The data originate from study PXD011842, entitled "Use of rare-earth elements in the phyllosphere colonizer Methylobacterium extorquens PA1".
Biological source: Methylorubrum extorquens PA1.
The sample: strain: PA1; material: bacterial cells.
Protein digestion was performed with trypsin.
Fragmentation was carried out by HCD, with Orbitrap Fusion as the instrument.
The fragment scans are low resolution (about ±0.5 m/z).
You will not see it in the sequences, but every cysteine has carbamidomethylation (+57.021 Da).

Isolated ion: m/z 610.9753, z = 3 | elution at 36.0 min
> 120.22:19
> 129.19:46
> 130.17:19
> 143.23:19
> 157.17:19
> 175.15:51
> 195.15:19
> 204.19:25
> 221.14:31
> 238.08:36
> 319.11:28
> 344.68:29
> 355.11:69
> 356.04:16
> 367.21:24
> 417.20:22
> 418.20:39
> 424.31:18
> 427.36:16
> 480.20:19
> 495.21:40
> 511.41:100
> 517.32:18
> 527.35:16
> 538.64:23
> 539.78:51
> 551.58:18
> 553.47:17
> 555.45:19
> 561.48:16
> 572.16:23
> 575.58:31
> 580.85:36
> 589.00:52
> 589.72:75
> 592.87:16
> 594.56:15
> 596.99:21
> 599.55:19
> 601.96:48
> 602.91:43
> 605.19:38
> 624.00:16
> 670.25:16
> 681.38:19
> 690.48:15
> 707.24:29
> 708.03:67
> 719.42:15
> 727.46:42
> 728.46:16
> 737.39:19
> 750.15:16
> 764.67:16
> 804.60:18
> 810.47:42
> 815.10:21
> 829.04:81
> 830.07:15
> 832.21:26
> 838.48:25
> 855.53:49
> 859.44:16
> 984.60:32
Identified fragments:
| m/z | ion |
|---|---|
| 175.15 | y1 +R |
| 417.20 | y3 +LE |
| 344.68 | y5++ +RD |
| 511.41 | y8++ +AFD |
| 575.58 | y9++ +E |
| 810.47 | b7 |
| 572.16 | b10++ +AFD |
| 708.03 | b12++ +RD |
| 764.67 | b13++ +L |
| 829.04 | b14++ +E |
| 157.17 | a2 or y1-H2O |
| 681.38 | b6 or y11++ |
| 605.19 | precursor-H2O+++ |
| 120.22 | Imm-F |
Top hit: AIRENPEAFDRDLER (confident)
Elemental formula: C77H123N25O27
Intensity explained: 29%
Protein: Serine--tRNA ligase (serS, A9VY49)
Residues: 6-20
Measured neutral mass: 1829.904 Da
Stretches of unproven order: A1-P6, A8-D10, R11-D12